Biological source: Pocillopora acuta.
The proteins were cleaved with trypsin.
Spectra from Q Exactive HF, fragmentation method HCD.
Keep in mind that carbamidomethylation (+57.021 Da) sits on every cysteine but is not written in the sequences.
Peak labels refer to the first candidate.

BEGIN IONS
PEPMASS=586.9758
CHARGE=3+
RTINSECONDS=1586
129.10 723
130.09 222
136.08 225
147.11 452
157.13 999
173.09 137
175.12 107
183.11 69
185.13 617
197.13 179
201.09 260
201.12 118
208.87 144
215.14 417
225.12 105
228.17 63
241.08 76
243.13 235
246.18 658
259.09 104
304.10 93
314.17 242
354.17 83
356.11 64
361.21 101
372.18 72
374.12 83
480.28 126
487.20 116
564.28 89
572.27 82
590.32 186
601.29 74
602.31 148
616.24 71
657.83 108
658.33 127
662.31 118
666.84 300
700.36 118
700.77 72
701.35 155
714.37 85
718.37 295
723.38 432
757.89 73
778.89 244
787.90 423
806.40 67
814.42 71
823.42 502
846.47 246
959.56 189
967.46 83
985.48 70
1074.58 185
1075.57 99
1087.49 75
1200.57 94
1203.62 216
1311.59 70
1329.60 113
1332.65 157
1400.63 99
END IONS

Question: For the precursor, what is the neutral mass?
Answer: Take the m/z, subtract 1.00728, multiply what remains by 3, and you get 1757.906 Da.

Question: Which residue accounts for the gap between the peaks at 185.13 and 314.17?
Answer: The spacing comes out at 129.04. That corresponds to glutamate (E), residue mass 129.04.

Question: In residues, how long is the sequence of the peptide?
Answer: 15 residues in total.

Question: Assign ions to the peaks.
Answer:
147.11  y1
246.18  y2
361.21  y3
590.32  y5
718.37  y6
846.47  y7
959.56  y8
480.28  y8^2
1074.58  y9
1203.62  y10
602.31  y10^2
666.84  y11^2
723.38  y12^2
787.90  y13^2
823.42  y14^2
185.13  b2
314.17  b3
129.10  y1-H2O
130.09  y1-NH3
228.17  y2-H2O
700.36  y6-H2O
701.35  y6-NH3
657.83  y11-H2O^2
714.37  y12-H2O^2
778.89  y13-H2O^2
814.42  y14-H2O^2
157.13  a2
173.09  int. AE-CO
201.09  int. AE
215.14  int. EL-CO
225.12  int. EL-H2O
241.08  int. EE-H2O
243.13  int. EL
259.09  int. EE
354.17  int. ELE-H2O
356.11  int. EED-H2O
372.18  int. ELE
374.12  int. EED
487.20  int. LEED
658.33  y11-H2O^2 M+1

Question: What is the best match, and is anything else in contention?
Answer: LAELEEDLKQTQDVK
Probability: 99%

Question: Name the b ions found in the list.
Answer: b2 and b3.

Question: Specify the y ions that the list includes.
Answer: y1, y2, y3, y5, y6, y7, y8, y9, y10, y11, y12, y13 and y14.